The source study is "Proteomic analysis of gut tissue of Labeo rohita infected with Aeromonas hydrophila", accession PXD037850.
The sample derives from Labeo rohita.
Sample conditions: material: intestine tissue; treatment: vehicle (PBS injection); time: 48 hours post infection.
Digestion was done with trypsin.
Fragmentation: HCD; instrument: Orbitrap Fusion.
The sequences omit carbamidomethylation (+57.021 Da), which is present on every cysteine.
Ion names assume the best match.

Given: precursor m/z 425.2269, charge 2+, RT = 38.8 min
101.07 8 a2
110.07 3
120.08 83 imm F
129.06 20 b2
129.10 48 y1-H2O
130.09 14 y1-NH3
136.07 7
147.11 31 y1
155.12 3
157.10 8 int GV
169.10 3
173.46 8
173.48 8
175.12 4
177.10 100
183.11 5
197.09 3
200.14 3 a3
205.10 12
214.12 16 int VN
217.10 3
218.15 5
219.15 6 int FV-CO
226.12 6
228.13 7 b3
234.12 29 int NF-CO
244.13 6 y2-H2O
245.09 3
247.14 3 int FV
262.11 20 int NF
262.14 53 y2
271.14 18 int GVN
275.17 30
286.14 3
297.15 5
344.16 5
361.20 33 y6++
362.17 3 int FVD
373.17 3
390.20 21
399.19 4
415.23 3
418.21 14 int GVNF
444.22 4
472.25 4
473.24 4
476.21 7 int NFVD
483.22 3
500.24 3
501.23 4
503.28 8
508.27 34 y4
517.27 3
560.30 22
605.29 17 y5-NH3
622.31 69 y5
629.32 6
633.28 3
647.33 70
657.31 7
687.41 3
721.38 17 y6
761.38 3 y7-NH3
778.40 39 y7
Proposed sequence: AGVNFVDK
Reliability: 99%
Modified residues: none
Calculated mass: 848.4392 Da
Precursor error: +0.0 ppm
Intensity explained: 61%
Cleavages seen: 6 of 7
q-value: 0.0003
From protein: MABP domain-containing protein (ROHU_029279, A0A498M030)
Neutral mass: 848.439 Da
Probable second peptide in the scan: GFSGLDGAK/2 at m/z 426.22, with 205.10 is b2 | 218.15 is y2 | 275.17 is y3 | 503.28 is y5 | 560.30 is y6 | 647.33 is y7